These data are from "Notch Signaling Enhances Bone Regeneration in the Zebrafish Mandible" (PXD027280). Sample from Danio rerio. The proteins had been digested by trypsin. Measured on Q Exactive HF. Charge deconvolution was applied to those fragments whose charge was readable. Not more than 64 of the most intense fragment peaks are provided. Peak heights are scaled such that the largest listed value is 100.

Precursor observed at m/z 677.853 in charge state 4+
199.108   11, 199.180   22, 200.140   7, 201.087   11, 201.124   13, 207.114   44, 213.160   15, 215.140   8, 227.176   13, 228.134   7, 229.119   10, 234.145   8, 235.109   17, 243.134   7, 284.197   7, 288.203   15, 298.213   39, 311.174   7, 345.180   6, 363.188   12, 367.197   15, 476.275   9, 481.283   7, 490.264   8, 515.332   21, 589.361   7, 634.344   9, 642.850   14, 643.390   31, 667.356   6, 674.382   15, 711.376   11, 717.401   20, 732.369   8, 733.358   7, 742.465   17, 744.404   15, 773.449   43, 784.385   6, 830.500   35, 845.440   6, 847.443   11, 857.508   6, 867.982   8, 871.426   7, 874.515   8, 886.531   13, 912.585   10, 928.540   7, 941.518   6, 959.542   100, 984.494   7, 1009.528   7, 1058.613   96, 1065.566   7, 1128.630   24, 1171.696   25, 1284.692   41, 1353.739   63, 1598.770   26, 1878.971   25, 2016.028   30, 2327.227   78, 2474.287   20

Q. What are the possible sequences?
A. FSFPTIHAIWSHPESTQVQNILR, probability 0.99

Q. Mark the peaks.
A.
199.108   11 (none), 199.180   22 (none), 200.140   7 (none), 201.087   11 (none), 201.124   13 (none), 207.114   44 (a2), 213.160   15 (none), 215.140   8 (none), 227.176   13 (none), 228.134   7 (none), 229.119   10 (none), 234.145   8 (none), 235.109   17 (b2), 243.134   7 (none), 284.197   7 (none), 288.203   15 (y2), 298.213   39 (none), 311.174   7 (none), 345.180   6 (none), 363.188   12 (none), 367.197   15 (none), 476.275   9 (none), 481.283   7 (none), 490.264   8 (none), 515.332   21 (y4), 589.361   7 (none), 634.344   9 (y11-NH3(2+)), 642.850   14 (y11(2+)), 643.390   31 (y5), 667.356   6 (none), 674.382   15 (none), 711.376   11 (y12(2+)), 717.401   20 (none), 732.369   8 (none), 733.358   7 (none), 742.465   17 (y6), 744.404   15 (none), 773.449   43 (none), 784.385   6 (none), 830.500   35 (none), 845.440   6 (b22(3+)), 847.443   11 (none), 857.508   6 (none), 867.982   8 (none), 871.426   7 (none), 874.515   8 (none), 886.531   13 (none), 912.585   10 (none), 928.540   7 (none), 941.518   6 (none), 959.542   100 (none), 984.494   7 (none), 1009.528   7 (none), 1058.613   96 (y9), 1065.566   7 (none), 1128.630   24 (none), 1171.696   25 (none), 1284.692   41 (y11), 1353.739   63 (none), 1598.770   26 (none), 1878.971   25 (y16), 2016.028   30 (y17), 2327.227   78 (y20), 2474.287   20 (y21)

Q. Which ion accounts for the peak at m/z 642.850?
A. m/z 642.850: y11(2+), the last 11 residues (PESTQVQNILR), charge 2+.

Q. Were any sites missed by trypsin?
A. No site was missed.

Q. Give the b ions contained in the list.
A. b2 and b22.